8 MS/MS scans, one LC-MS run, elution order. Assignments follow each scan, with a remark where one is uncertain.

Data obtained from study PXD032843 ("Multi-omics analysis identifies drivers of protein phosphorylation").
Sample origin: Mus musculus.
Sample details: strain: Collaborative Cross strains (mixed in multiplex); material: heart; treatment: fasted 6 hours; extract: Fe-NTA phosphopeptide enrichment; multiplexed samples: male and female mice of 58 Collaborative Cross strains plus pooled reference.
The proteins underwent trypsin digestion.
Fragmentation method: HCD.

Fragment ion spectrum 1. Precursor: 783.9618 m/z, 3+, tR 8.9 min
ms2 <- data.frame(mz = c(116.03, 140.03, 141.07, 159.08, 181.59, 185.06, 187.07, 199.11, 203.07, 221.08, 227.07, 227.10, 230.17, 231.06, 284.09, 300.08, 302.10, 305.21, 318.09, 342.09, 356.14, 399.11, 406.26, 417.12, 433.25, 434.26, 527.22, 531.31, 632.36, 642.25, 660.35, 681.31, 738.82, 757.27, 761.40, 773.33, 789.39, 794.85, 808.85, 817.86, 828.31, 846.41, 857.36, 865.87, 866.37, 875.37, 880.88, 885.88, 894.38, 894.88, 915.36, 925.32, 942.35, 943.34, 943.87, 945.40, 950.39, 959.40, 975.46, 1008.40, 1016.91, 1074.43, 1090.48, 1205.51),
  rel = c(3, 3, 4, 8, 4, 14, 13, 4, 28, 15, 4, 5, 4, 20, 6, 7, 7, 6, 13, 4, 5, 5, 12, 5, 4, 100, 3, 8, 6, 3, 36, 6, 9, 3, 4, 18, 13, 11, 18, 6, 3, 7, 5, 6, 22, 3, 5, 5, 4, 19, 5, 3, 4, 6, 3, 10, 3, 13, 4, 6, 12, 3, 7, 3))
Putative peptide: (tmtpro)-EPEEGEDDRDS(ph)ANGEDDS
Est. probability: 0.99
Alternatives: none in contention
Modified residues: a TMTpro tag on the N-terminus and phosphorylation on S11
Explained intensity: 65%
Order not fixed by the main ion series: S11-D16, D17-S18
Assigned peaks: 221.08 y2, 434.26 b1, 531.31 b2, 660.35 b3, 789.39 b4, 846.41 b5, 975.46 b6, 1090.48 b7, 1205.51 b8, 681.31 b9^2, 738.82 b10^2, 203.07 y2-H2O, 318.09 y3-H2O, 773.33 b11-H3PO4^2, 808.85 b12-H3PO4^2, 865.87 b13-H3PO4^2, 894.38 b14-H3PO4^2, 406.26 a1, 632.36 a3, 761.40 a4, 159.08 EG-CO internal, 187.07 EG internal, 199.11 PE-CO internal, 227.10 PE internal, 231.06 DD internal, 284.09 GED-H2O internal, 302.10 GED internal, 356.14 PEE internal, 417.12 GEDD internal, 305.21 cleaved tag

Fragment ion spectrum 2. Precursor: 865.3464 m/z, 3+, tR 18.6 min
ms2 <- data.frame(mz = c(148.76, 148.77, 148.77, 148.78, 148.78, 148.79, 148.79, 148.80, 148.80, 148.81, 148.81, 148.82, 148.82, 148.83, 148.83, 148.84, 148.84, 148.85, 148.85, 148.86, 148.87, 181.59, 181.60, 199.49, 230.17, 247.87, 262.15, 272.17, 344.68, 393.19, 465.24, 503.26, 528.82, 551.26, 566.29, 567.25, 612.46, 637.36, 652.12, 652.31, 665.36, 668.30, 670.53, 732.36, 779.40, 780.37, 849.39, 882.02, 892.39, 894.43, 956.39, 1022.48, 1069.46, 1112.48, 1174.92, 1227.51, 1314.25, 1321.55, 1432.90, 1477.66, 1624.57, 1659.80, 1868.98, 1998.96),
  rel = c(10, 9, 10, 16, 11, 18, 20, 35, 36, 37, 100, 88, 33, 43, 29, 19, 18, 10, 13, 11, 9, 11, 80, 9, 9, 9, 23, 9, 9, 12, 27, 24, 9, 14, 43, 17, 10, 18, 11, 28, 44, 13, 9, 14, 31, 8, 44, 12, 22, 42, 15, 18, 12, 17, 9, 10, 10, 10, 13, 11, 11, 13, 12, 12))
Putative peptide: (tmtpro)-C(cam)TVNDQNSDGY(ph)C(cam)QTGTM(ox)SR
Est. probability: 0.85
Alternatives: (tmtpro)-C(cam)TVNDQNS(ph)DGYC(cam)QTGTM(ox)SR (confidence 0.15)
Modified residues: a TMTpro tag on the N-terminus, carbamidomethylation on C1, phosphorylation on Y11, carbamidomethylation on C12 and oxidation on M17
Explained intensity: 27%
Order not fixed by the main ion series: N7-Y11, C12-Q13, G15-M17, S18-R19
Assigned peaks under the best match: 262.15 y2, 567.25 y5, 668.30 y6, 956.39 y8, 465.24 b1, 566.29 b2, 665.36 b3, 779.40 b4, 894.43 b5, 1022.48 b6, 503.26 y5-CH4SO, 732.36 y7-CH4SO, 892.39 y8-CH4SO, 1321.55 b9-NH3, 637.36 a3

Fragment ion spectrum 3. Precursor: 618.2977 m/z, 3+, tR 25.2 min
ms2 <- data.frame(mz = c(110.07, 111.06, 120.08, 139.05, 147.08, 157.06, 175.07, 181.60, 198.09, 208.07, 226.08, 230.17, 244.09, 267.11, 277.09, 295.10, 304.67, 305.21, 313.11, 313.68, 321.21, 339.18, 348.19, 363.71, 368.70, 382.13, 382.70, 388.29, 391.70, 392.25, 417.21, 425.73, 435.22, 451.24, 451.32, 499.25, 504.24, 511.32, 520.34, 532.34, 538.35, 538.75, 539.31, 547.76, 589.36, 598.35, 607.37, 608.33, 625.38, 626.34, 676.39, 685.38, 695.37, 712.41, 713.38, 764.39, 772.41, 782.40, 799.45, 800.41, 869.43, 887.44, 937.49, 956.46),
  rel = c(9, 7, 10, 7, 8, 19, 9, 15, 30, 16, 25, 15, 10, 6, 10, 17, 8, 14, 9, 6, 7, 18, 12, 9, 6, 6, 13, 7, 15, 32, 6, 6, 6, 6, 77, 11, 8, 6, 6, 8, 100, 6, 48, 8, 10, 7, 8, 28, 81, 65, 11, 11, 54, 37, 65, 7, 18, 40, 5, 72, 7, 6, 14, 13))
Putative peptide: (tmtpro)-SFSSSSS(ph)SSSSK(tmtpro)
Est. probability: 0.65
Alternatives: (tmtpro)-SFSSSS(ph)SSSSSK(tmtpro) (confidence 0.10); (tmtpro)-SFSSS(ph)SSSSSSK(tmtpro) (confidence 0.10)
Assigned peaks under the best match: 451.32 y1, 538.35 y2, 625.38 y3, 712.41 y4, 799.45 y5, 392.25 b1, 539.31 b2, 626.34 b3, 713.38 b4, 800.41 b5, 887.44 b6, 520.34 y2-H2O, 607.37 y3-H2O, 608.33 b3-H2O, 695.37 b4-H2O, 782.40 b5-H2O, 869.43 b6-H2O, 956.46 b7-H3PO4, 511.32 a2, 598.35 a3, 685.38 a4, 772.41 a5, 147.08 SS-CO internal, 157.06 SS-H2O internal, 175.07 SS internal, 120.08 imm(F), 305.21 cleaved tag

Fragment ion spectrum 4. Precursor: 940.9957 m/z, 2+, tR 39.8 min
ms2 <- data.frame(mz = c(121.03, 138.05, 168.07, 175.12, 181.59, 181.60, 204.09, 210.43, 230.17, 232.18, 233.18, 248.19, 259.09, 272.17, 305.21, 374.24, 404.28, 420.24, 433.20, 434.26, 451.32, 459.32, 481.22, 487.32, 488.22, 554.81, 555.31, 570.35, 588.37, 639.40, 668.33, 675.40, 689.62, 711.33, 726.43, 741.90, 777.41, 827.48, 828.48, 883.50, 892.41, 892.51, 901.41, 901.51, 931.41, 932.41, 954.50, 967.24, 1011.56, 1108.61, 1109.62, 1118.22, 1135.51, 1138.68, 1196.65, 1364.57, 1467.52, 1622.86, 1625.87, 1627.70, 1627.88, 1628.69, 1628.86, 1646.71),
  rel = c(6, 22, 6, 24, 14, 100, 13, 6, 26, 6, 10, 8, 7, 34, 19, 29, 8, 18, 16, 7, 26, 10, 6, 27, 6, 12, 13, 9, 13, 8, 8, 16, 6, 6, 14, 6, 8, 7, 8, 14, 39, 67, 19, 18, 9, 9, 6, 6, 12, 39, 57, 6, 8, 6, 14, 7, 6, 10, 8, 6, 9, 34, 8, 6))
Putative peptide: (tmtpro)-S(ph)ITSPPSTSSTK(tmtpro)
Est. probability: 0.98
Alternatives: none in contention
Modified residues: a TMTpro tag on the N-terminus, phosphorylation on S1 and a TMTpro tag on K12
Explained intensity: 21%
Order not fixed by the main ion series: S1-S4, P6-S7, S10-T11
Assigned peaks: 451.32 y1, 639.40 y3, 726.43 y4, 827.48 y5, 1011.56 y7, 1108.61 y8, 554.81 y8^2, 487.32 b2-H3PO4, 588.37 b3-H3PO4, 668.33 b3-H2O, 675.40 b4-H3PO4, 305.21 cleaved tag, 555.31 y8^2 M+1

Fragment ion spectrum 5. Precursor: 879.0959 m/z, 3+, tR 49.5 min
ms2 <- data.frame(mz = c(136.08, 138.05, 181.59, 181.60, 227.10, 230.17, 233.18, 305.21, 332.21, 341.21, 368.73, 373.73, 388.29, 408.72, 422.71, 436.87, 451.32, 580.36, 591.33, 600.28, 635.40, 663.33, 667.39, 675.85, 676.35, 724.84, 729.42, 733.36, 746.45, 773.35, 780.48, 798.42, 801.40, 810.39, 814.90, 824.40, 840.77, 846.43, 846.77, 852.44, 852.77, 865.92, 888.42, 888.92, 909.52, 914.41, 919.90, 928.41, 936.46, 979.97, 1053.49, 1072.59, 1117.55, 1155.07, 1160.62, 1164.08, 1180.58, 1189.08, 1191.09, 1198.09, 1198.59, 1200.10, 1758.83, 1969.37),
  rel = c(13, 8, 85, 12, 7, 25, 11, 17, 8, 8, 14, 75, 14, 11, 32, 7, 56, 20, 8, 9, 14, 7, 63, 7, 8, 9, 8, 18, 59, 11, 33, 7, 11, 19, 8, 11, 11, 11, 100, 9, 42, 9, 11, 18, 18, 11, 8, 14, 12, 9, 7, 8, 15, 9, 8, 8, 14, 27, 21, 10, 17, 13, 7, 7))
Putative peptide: (tmtpro)-TTRT(ph)PEEGGYSYEISEK(tmtpro)
Est. probability: 0.98
Alternatives: none in contention
Modified residues: a TMTpro tag on the N-terminus, phosphorylation on T4 and a TMTpro tag on K17
Explained intensity: 41%
Order not fixed by the main ion series: T1-R3, P5-E7, G8-S11
Assigned peaks: 451.32 y1, 580.36 y2, 667.39 y3, 780.48 y4, 909.52 y5, 1072.59 y6, 332.21 b3^2, 422.71 b4^2, 600.28 b7^2, 928.41 b13^2, 746.45 b4-H3PO4, 373.73 b4-H3PO4^2, 1053.49 b6-NH3, 733.36 b11-H3PO4^2, 773.35 b11-H2O^2, 919.90 b13-NH3^2, 846.43 precursor-H3PO4^3, 227.10 PE internal, 136.08 imm(Y), 305.21 cleaved tag

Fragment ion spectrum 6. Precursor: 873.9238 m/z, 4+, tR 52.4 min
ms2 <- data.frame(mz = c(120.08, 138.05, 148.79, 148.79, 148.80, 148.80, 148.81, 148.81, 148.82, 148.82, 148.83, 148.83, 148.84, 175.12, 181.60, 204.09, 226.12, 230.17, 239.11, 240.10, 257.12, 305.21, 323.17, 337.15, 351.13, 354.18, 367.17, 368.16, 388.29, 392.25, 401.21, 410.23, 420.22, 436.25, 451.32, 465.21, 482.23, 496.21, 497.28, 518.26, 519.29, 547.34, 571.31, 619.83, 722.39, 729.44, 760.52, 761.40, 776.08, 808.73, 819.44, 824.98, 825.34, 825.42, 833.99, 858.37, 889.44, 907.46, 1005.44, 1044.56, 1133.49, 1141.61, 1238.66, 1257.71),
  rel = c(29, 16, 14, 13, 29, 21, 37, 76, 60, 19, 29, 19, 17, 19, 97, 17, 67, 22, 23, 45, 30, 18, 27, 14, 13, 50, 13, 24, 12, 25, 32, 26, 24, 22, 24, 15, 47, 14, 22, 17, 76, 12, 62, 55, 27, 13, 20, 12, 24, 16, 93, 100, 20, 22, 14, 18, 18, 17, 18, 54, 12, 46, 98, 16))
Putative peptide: (tmtpro)-MT(ph)PSGFQQQQQQPQQQPPPQPPQPQPR
Est. probability: 0.85
Alternatives: something unlisted (confidence 0.15)
Modified residues: a TMTpro tag on the N-terminus and phosphorylation on T2
Explained intensity: 43%
Order not fixed by the main ion series: T2-G5, Q8-Q16, P19-Q20, P22-Q23, P24-P26
Assigned peaks: 175.12 y1, 497.28 y4, 722.39 y6, 819.44 y7, 410.23 y7^2, 1044.56 y9, 1141.61 y10, 571.31 y10^2, 1238.66 y11, 619.83 y11^2, 436.25 b1, 858.37 b5, 1005.44 b6, 1133.49 b7, 519.29 b2-H3PO4, 907.46 b6-H3PO4, 323.17 QPP internal, 354.18 QQP internal, 420.22 QPPP internal, 482.23 QQQP internal, 120.08 imm(F), 305.21 cleaved tag

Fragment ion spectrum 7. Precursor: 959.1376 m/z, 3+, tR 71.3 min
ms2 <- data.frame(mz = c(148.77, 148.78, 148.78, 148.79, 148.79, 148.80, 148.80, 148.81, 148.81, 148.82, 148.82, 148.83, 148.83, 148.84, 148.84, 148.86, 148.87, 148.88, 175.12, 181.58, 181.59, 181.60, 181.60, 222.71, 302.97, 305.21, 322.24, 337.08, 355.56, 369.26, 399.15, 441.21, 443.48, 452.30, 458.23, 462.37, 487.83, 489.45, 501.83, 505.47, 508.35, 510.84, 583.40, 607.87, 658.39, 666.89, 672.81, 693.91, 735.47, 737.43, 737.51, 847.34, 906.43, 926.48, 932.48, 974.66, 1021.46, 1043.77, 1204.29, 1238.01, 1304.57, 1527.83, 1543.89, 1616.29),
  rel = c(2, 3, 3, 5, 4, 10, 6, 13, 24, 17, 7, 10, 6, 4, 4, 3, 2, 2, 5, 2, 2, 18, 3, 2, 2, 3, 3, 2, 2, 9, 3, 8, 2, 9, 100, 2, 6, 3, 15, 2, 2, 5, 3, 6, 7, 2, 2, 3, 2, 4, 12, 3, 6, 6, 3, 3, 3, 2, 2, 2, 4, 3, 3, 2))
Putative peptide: (tmtpro)-K(tmtpro)PS(ph)VPDTASPADDSFVDPGER
Est. probability: 0.99
Alternatives: none in contention
Modified residues: a TMTpro tag on the N-terminus, a TMTpro tag on K1 and phosphorylation on S3
Explained intensity: 48%
Order not fixed by the main ion series: P2-S9, P10-D12, S14-D17, P18-E20
Assigned peaks: 175.12 y1, 458.23 y4, 906.43 y8, 1021.46 y9, 1304.57 y12, 737.51 b1, 369.26 b1^2, 441.21 y4-NH3, 452.30 b3-H3PO4^2, 501.83 b4-H3PO4^2, 607.87 b6-H3PO4^2, 658.39 b7-H3PO4^2, 693.91 b8-H3PO4^2, 737.43 b9-H3PO4^2, 926.48 precursor-H3PO4^3, 399.15 PADD internal, 305.21 cleaved tag

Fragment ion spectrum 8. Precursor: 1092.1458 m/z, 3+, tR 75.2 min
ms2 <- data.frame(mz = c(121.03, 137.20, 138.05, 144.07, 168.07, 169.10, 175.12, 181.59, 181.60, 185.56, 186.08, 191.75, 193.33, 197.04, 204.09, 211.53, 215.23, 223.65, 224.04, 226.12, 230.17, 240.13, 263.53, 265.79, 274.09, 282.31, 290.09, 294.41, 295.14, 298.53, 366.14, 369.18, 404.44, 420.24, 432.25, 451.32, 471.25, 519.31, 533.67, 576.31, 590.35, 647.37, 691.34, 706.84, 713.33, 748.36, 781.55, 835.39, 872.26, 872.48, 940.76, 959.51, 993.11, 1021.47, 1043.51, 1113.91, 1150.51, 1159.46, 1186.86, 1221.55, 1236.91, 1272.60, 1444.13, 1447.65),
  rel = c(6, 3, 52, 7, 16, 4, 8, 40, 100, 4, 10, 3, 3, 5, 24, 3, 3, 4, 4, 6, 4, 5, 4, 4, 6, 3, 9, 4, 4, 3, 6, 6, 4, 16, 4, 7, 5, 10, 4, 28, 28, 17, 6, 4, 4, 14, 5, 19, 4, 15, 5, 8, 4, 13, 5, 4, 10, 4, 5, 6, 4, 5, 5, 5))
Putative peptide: (tmtpro)-DVAGPQSES(ph)DLEESGPAAEWSGDGSGSLR
Est. probability: 0.65
Alternatives: (tmtpro)-DVAGPQSESDLEES(ph)GPAAEWSGDGSGSLR (confidence 0.20); (tmtpro)-DVAGPQS(ph)ESDLEESGPAAEWSGDGSGSLR (confidence 0.10)
Assigned peaks under the best match: 175.12 y1, 432.25 y4, 576.31 y6, 691.34 y7, 748.36 y8, 835.39 y9, 1021.47 y10, 1150.51 y11, 1221.55 y12, 420.24 b1, 519.31 b2, 590.35 b3, 647.37 b4, 872.48 b6, 959.51 b7, 1272.60 b10-H3PO4, 226.12 AGP internal, 240.13 PAA internal, 369.18 PAAE internal